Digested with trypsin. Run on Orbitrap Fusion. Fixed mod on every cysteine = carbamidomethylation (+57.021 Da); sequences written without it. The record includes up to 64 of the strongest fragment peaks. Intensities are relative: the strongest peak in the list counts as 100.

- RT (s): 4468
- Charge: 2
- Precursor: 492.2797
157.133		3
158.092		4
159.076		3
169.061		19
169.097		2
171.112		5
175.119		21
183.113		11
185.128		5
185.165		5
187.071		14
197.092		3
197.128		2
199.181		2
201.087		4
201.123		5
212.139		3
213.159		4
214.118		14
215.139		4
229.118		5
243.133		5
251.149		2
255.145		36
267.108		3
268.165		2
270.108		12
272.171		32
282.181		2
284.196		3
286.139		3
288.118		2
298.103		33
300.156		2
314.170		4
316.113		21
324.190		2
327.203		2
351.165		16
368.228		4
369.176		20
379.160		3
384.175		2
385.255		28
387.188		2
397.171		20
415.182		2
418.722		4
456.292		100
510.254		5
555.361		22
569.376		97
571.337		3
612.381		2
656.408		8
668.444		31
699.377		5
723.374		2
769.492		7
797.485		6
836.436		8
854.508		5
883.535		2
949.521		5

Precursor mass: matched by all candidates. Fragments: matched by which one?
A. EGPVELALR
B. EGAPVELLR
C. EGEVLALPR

The answer is EGEVLALPR, option C. Compare the matched b and y ions: 4 for A, 4 for B and 11 for C.

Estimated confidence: 99%
Peak assignments: {"456.292": "y4+", "569.376": "y5+", "255.145": "y2-NH3+", "298.103": "b3-H2O+", "272.171": "y2+", "668.444": "y6+", "385.255": "y3+", "175.119": "y1+", "316.113": "b3+", "397.171": "b4-H2O+", "169.061": "b2-H2O+", "187.071": "b2+", "797.485": "y7+", "229.118": "internal EV", "201.123": "internal EV-CO", "510.254": "b5-H2O+", "854.508": "y8+", "185.128": "internal LA", "185.165": "internal VL-CO", "368.228": "y3-NH3+", "213.159": "internal VL", "158.092": "y1-NH3+", "286.139": "internal GEV", "157.133": "internal LA-CO", "284.196": "internal VLA", "159.076": "a2+", "387.188": "a4+", "415.182": "b4+", "288.118": "a3+", "282.181": "internal ALP"}
Probable second peptide in the scan: VAELILHEPQAVR, 3+, precursor 492.28. Ions: b2+ 171.112, b3+ 300.156, y6+ 699.377, y7+ 836.436, y8+ 949.521